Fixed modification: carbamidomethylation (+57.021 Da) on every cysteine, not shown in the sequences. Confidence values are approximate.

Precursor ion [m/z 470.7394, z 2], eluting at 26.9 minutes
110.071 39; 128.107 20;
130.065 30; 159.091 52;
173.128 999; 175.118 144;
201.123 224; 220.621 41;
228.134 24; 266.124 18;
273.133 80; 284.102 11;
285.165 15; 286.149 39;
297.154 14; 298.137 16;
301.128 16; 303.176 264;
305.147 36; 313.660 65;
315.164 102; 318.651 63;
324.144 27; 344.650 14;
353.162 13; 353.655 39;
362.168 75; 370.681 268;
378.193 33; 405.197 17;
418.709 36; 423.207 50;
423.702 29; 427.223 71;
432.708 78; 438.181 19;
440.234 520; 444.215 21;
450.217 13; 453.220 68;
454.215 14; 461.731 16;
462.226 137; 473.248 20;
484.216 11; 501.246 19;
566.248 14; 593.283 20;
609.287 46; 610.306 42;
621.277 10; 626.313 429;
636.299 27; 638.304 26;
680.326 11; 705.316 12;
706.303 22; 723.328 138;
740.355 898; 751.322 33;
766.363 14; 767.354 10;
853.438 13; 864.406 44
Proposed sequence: SLNWHQR (prob. 99%)
Modified residues: none
Molecular formula: C41H61N15O11
Calculated monoisotopic mass: 939.4675 Da
Precursor mass error: -3.5 ppm
Explained intensity: 88%
Bond coverage: 6 of 6
From protein: Zinc finger protein 692 (ZNF692, Q9BU19)
Residues: 431-437
Neutral mass: 939.464 Da
Order not shown by the fragments: none
Assigned peaks:
ion	m/z
imm. H	110.071
imm. W	159.091
a(2)	173.128
y(1)	175.118
b(2)	201.123
int. LN	228.134
int. HQ	266.124
int. NW-CO	273.133
y(2)-H2O	285.165
y(2)-NH3	286.149
b(3)-H2O	297.154
b(3)-NH3	298.137
int. NW	301.128
y(2)	303.176
y(4)-NH3++	305.147
y(4)++	313.660
b(3)	315.164
int. WH	324.144
y(5)-NH3++	362.168
y(5)++	370.681
y(6)-NH3++	418.709
y(3)-NH3	423.207
y(6)++	427.223
y(3)	440.234
p-H2O++	461.731
p-NH3++	462.226
a(4)	473.248
b(4)-NH3	484.216
b(4)	501.246
int. NWHQ	566.248
y(4)-NH3	609.287
a(5)	610.306
b(5)-NH3	621.277
y(4)	626.313
b(5)	638.304
y(5)-NH3	723.328
y(5)	740.355
b(6)	766.363
y(6)	853.438

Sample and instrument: Species of origin: Homo sapiens. The method of fragmentation was HCD.